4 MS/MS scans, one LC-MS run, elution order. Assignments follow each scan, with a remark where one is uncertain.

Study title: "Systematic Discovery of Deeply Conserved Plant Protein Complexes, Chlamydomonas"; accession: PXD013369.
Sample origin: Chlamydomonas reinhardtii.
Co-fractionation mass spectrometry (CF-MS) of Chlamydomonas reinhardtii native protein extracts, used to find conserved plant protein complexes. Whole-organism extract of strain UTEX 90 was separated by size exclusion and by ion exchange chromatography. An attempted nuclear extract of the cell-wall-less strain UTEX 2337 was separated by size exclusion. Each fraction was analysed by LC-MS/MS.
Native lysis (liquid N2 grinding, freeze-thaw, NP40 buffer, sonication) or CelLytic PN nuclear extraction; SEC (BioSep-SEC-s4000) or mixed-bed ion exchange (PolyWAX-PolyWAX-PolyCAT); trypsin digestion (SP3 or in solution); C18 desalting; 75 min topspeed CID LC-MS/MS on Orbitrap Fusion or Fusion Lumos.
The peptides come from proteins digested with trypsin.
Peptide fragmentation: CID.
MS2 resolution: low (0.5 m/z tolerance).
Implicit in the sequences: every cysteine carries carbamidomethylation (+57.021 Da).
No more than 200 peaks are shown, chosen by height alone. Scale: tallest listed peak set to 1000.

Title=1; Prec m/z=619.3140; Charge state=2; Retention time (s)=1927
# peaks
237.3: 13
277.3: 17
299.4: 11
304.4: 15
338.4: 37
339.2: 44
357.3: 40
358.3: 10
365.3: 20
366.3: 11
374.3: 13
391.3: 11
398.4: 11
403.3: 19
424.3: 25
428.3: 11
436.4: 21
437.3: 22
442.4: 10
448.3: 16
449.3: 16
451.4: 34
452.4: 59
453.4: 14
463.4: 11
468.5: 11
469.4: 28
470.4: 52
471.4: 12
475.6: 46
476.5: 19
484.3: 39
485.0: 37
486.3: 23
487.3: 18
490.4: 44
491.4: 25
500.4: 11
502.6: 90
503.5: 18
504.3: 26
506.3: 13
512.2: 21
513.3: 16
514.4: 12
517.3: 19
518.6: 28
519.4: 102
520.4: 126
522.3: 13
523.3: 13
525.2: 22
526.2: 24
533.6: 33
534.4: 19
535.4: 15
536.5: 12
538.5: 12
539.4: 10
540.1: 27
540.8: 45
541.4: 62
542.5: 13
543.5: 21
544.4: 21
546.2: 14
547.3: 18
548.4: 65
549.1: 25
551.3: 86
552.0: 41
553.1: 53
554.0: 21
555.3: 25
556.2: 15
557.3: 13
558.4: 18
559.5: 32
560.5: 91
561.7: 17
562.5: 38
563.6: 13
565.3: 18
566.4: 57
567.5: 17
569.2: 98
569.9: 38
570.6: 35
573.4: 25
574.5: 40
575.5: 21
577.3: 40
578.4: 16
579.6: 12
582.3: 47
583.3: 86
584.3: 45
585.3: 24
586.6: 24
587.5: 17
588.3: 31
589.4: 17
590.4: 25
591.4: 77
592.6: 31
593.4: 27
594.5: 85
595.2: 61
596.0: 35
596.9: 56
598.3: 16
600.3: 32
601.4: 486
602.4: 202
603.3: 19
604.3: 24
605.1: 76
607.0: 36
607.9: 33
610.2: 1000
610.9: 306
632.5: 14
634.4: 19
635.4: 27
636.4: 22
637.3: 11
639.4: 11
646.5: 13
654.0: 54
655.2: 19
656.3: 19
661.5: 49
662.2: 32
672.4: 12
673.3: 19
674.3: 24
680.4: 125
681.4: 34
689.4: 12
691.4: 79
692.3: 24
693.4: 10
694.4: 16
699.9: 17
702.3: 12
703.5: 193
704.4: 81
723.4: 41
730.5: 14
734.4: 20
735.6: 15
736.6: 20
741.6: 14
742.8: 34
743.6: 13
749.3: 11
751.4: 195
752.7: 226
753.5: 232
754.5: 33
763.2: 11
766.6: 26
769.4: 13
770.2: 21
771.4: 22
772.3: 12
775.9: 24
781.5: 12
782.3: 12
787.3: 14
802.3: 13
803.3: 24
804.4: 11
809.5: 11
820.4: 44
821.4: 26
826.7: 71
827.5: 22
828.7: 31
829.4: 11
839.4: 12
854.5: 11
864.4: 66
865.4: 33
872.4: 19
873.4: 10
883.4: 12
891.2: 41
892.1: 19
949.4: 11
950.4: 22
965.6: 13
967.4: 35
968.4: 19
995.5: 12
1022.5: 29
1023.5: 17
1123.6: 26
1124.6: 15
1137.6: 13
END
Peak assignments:
566.4: y4
680.4: y5 +N
751.4: y6 +A
864.4: y7 +L
1022.5: y9 +GT
610.2: prec-18^2
567.5: y4 13C
681.4: y5 13C
865.4: y7 13C
1023.5: y9 13C
Putative peptide: QSGTLANDLYR
Probability: 90%
Next best: n/a
Error: +2.9 ppm
Taxon: Chlamydomonas reinhardtii

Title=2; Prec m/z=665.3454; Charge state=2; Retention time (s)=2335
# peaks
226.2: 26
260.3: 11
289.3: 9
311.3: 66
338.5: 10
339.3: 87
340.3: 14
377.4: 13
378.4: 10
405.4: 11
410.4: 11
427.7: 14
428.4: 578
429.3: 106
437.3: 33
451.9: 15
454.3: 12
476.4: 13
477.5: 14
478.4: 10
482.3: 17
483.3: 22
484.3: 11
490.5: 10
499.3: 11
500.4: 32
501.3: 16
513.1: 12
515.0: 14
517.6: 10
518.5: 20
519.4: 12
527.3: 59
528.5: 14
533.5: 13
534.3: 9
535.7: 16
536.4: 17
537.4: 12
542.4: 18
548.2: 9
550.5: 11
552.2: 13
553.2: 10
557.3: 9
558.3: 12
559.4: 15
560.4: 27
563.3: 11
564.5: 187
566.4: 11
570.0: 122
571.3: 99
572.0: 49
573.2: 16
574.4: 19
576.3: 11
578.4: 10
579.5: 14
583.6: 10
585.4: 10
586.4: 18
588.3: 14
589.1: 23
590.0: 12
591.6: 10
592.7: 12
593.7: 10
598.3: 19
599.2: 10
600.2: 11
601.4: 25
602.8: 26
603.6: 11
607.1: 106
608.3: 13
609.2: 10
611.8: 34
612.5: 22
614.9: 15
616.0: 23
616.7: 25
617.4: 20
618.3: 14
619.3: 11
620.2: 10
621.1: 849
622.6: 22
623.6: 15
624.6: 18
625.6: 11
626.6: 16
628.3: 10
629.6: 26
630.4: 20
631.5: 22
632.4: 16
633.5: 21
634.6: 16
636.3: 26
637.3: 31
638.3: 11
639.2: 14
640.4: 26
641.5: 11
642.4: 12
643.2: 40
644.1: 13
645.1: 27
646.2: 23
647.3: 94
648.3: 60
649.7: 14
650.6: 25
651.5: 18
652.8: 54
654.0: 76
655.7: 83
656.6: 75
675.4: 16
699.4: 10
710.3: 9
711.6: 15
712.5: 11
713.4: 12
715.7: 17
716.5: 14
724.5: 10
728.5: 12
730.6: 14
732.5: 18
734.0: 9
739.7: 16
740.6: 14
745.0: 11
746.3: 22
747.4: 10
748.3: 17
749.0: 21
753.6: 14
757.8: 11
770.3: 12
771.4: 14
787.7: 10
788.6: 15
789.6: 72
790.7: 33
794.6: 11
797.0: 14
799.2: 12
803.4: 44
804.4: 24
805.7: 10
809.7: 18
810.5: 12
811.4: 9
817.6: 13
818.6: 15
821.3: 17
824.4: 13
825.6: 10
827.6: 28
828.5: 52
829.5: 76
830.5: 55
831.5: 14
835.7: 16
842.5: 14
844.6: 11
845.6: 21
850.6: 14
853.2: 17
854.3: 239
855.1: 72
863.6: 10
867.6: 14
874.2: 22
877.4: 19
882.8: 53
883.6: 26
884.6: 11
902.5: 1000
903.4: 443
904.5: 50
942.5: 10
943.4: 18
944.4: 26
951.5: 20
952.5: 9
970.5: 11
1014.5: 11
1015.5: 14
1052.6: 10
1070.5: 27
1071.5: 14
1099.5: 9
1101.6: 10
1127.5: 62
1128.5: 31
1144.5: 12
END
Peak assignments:
428.4: y5
527.3: y6 +V
803.4: b7
902.5: b8 +V
1070.5: b10 +PA
1127.5: b11 +G
564.5: b11^2
621.1: b12^2 +I
429.3: y5 13C
528.5: y6 13C
804.4: b7 13C
903.4: b8 13C
1071.5: b10 13C
1128.5: b11 13C
Putative peptide: M(+15.99)RAEIDAVPAGIA
Probability: 90%
Next best: n/a
Error: +0.3 ppm
Taxon: Chlamydomonas reinhardtii

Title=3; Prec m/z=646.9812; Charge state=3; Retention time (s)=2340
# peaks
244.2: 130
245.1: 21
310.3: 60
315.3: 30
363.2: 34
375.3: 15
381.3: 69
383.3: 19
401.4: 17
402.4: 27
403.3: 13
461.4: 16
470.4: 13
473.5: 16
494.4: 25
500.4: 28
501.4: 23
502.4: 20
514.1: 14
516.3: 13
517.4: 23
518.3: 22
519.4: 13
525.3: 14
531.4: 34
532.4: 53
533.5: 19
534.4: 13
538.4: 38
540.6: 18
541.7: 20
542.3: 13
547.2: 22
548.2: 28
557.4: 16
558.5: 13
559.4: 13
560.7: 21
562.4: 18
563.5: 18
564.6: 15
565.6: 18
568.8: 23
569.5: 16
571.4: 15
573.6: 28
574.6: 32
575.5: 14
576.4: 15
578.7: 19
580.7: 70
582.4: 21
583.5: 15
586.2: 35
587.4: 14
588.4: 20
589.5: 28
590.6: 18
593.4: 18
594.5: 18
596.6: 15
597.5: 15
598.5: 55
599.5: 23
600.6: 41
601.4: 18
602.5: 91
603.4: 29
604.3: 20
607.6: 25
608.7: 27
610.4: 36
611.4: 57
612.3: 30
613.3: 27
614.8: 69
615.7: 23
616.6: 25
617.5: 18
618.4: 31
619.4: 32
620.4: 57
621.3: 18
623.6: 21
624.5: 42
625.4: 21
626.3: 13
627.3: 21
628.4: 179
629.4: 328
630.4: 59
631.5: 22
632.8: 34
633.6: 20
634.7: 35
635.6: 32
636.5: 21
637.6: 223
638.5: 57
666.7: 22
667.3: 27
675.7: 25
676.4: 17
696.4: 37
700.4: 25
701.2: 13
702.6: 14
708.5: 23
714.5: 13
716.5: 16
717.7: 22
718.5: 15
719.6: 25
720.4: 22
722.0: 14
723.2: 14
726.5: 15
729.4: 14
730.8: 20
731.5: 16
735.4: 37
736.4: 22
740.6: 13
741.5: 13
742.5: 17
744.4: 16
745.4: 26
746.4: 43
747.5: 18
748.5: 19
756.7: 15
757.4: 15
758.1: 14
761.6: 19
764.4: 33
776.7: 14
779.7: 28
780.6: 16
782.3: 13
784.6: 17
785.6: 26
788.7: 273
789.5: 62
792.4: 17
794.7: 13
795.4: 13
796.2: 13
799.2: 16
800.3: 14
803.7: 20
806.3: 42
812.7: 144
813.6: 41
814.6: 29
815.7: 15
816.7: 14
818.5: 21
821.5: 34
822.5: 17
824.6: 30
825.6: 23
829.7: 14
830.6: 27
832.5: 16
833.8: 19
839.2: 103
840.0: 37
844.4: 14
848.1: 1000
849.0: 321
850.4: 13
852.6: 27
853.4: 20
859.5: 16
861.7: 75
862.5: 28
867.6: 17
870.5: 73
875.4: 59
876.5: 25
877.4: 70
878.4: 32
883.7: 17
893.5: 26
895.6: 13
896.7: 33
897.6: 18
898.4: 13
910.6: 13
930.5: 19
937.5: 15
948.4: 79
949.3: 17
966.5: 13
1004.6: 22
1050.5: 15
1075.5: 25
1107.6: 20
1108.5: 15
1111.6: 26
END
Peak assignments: no assignments
Putative peptide: no peptide assigned

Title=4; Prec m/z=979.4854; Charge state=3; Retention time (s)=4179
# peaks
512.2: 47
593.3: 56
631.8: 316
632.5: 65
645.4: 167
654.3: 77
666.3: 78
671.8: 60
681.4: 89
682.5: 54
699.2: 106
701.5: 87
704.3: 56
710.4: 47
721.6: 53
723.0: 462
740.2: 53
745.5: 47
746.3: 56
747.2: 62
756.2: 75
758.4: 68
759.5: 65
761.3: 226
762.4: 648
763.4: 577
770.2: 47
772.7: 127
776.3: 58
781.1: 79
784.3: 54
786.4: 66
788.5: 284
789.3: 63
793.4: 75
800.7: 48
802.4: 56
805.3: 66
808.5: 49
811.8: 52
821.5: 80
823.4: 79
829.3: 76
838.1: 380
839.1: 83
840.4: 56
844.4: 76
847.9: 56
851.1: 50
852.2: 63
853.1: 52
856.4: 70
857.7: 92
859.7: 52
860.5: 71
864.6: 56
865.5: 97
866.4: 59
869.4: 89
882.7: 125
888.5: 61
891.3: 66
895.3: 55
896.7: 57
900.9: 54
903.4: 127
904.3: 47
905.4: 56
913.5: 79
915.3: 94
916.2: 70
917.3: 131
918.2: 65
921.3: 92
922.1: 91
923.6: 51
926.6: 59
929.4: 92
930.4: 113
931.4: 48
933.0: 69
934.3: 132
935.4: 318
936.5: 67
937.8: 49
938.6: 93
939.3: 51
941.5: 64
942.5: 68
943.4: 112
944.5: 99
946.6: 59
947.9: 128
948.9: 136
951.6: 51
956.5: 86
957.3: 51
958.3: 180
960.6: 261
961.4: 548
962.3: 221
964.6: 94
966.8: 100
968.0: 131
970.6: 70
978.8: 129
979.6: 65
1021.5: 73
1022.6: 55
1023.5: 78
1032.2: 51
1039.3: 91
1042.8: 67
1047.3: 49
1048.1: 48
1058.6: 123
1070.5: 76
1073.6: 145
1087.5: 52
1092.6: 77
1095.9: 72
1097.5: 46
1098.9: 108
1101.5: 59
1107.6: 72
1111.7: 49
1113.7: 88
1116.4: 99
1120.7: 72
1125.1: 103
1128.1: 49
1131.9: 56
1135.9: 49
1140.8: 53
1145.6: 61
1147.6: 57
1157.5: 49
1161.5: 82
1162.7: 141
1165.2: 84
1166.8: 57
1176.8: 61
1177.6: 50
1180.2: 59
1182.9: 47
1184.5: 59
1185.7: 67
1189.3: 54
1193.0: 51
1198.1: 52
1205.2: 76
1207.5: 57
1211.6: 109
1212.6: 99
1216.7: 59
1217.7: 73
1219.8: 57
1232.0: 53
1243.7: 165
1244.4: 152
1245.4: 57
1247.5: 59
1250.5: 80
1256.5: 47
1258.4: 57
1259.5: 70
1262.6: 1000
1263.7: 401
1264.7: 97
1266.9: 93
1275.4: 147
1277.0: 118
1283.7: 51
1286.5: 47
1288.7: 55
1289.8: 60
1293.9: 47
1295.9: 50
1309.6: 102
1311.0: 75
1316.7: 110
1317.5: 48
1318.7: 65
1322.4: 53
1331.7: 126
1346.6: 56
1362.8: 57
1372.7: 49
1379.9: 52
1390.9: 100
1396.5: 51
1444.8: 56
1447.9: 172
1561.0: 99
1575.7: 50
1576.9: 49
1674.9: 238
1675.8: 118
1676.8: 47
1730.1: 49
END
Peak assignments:
808.5: y7
1262.6: y12
631.8: y12^2
681.4: y13^2 +V
645.4: b7
844.4: b9 +QA
1058.6: b11 +DV
1444.8: b14 +CLL
723.0: b14^2
1575.7: b15 +M
788.5: b15^2
1674.9: b16 +V
838.1: b16^2
1275.4: b25^2
1331.7: b13 or b26^2
1263.7: y12 13C
1675.8: b16 13C
Putative peptide: NMISGAAQADVCLLMVPADGNFTTAIQK
Probability: 90%
Next best: n/a
Error: +3.5 ppm